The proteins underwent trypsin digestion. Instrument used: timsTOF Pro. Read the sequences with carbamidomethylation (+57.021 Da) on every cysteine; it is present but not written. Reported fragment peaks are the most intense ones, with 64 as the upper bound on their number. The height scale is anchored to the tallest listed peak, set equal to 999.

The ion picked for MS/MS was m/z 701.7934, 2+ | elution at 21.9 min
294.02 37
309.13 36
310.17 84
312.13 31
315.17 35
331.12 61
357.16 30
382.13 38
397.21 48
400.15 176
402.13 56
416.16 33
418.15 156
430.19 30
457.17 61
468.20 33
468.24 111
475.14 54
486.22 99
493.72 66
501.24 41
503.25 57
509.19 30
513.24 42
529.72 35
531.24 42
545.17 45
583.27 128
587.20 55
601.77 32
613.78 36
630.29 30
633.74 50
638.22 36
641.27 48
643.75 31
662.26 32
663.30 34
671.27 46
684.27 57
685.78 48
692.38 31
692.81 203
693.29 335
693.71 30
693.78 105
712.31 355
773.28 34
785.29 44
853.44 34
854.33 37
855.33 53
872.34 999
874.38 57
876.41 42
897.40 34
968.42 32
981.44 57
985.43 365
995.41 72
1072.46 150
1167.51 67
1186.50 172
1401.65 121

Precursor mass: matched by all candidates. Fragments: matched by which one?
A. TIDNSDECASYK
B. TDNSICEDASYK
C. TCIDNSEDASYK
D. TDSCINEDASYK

B. Totals of matched b and y ions: 5 for A, 12 for B, 5 for C and 6 for D.

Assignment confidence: confident
Matched peaks: {"310.17": "y2", "331.12": "b3", "397.21": "y3", "400.15": "b4-18", "418.15": "b4", "430.19": "int(DNSI)", "468.24": "y4", "503.25": "a5", "531.24": "b5", "583.27": "y5", "712.31": "y6", "854.33": "y7-18", "872.34": "y7", "985.43": "y8", "1072.46": "y9", "1186.50": "y10"}